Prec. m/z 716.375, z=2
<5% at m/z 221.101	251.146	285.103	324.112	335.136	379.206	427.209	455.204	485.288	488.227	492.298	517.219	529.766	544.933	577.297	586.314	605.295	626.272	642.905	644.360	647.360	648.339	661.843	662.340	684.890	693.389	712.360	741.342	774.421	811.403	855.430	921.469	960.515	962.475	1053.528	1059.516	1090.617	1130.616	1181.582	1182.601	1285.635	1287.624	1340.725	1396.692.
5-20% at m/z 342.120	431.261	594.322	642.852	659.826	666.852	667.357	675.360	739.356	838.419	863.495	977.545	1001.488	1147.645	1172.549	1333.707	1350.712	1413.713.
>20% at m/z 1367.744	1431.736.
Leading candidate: M[Oxidation]HGINGLVYGNLK
Conf.: very strong
Modifications: oxidation on M1; Formula: C63H102N18O18S; Matched intensity: 61%; Precursor neutral mass: 1430.735 Da
Peak assignments: 431.261 [y4] | 594.322 [y5 +Y] | 693.389 [y6 +V] | 863.495 [y8 +GL] | 977.545 [y9 +N] | 1090.617 [y10 +I] | 1147.645 [y11 +G] | 642.852 [y12^2 +H] | 285.103 [b2 +M[Oxidation]H] | 342.120 [b3 +G] | 455.204 [b4 +I] | 626.272 [b6 +NG] | 739.356 [b7 +L] | 838.419 [b8 +V] | 1001.488 [b9 +Y] | 529.766 [b10^2 +G] | 1172.549 [b11 +N] | 1285.635 [b12 +L] | 577.297 [y5-17] | 960.515 [y9-17] | 1130.616 [y11-17] | 221.101 [b2-64] | 324.112 [b3-18] | 675.360 [b7-64] | 774.421 [b8-64] | 427.209 [a4] | 1431.736 [precursor] | 335.136 [internal YGN]

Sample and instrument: Digestion enzyme: trypsin. Instrument = timsTOF Pro.